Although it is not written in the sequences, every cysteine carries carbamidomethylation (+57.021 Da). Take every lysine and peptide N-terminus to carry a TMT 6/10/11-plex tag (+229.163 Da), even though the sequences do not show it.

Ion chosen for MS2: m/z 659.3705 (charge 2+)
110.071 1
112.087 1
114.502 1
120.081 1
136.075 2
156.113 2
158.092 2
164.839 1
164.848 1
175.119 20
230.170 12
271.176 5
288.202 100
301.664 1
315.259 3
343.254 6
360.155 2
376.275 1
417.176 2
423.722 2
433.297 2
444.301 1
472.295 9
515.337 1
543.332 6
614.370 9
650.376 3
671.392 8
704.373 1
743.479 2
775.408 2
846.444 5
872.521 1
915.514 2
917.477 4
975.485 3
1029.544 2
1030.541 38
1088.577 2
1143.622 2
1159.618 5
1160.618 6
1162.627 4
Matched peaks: 112.09 (Imm-R-17), 120.08 (Imm-F), 158.09 (y1-17), 175.12 (y1), 230.17 (whole tag), 271.18 (y2-17), 288.20 (y2), 315.26 (a1), 343.25 (b1), 360.16 (int. PFD), 417.18 (int. GPFD), 423.72 (y8^2), 444.30 (a2), 472.30 (b2), 515.34 (a3), 543.33 (b3), 614.37 (b4), 671.39 (b5), 704.37 (y6), 775.41 (y7), 846.44 (y8), 915.51 (b7), 975.49 (y9), 1030.54 (b8), 1143.62 (b9)
Best candidate: LEAAGPFDIR, probability 0.99
Precursor error: -2.0 ppm | Explained intensity: 86% | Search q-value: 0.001 | Protein's organism: Oceanidesulfovibrio marinus

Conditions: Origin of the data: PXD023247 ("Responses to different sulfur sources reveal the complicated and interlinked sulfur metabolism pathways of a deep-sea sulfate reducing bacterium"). In terms of species, the sample is from Oceanidesulfovibrio marinus. The sample: run type: fraction series; strain: CS1; material: cells. Enzyme used for proteolysis: trypsin. The instrument was Q Exactive Plus, and the fragmentation method was HCD.